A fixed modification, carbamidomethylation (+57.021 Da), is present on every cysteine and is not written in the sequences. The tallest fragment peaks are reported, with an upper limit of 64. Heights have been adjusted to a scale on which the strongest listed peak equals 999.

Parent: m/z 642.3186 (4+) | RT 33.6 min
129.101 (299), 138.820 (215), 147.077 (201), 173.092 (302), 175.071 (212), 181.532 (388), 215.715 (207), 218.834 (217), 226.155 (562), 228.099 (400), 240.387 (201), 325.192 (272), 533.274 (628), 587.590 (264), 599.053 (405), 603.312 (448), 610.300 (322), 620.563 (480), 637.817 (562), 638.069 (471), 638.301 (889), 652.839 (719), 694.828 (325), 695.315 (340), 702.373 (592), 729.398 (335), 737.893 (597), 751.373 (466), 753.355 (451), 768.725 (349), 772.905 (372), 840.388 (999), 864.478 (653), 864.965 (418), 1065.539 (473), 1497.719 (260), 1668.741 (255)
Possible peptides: {"SSAQTKSEGFHDILPKSSDTFRQ": "very likely"}
Modifications: none
Formula: C110H172N32O39
Precursor error: -0.3 ppm
Matched intensity: 39%
Cleavages seen: 8 of 22
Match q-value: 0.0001
Annotation: [(147.077, "y1"), (175.071, "b2"), (228.099, "b3-H2O"), (533.274, "y9++"), (603.312, "b6"), (620.563, "y22++++"), (637.817, "prec-H2O++++"), (638.069, "prec-NH3++++"), (694.828, "b13++"), (751.373, "b14++"), (753.355, "y6"), (840.388, "y7"), (1065.539, "y9")]

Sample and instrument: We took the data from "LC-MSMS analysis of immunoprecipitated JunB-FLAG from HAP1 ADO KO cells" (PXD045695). Derived from Homo sapiens. Sample conditions: strain: HAP1; material: cells; genotype: ADO knockout, transfected with JUNB-FLAG plasmid; health: chronic myelogenous leukemia derived cell line; treatment: non-targeting control siRNA; dose: 25 nM siRNA; medium: IMDM; extract: JUNB-FLAG immunoprecipitation (Flag-Trap), Arg-C digest. How were the spectra acquired? On Orbitrap Eclipse, using HCD.